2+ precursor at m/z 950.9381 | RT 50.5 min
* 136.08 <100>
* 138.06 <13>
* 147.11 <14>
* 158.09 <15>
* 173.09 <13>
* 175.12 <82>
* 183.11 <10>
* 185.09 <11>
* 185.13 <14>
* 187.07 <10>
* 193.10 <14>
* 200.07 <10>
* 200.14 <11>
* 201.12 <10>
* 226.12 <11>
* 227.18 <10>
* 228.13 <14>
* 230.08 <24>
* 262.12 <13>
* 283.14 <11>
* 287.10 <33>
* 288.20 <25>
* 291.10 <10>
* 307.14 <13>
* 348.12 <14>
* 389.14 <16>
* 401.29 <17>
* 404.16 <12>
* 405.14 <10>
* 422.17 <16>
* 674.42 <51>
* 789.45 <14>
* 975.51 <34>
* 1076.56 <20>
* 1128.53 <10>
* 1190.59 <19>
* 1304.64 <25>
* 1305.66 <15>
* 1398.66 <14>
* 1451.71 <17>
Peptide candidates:
- DGGGYFNNTGEDSSVLLR (prob. 99%)
Modified residues: none
Monoisotopic mass: 1899.8599 Da
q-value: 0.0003
Precursor neutral mass: 1899.862 Da
Order taken from the database: D1-G3, G10-E11, S13-V15
Marked peaks: 136.08 Y immonium | 158.09 y1-17 | 175.12 y1 | 187.07 internal-GE | 227.18 internal-LL | 230.08 b3 | 262.12 internal-FN | 287.10 b4 | 288.20 y2 | 401.29 y3 | 674.42 y6 | 789.45 y7 | 975.51 y9 | 1076.56 y10 | 1190.59 y11 | 1304.64 y12 | 1451.71 y13

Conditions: Proteins were cut into peptides with trypsin. Fragmentation | HCD.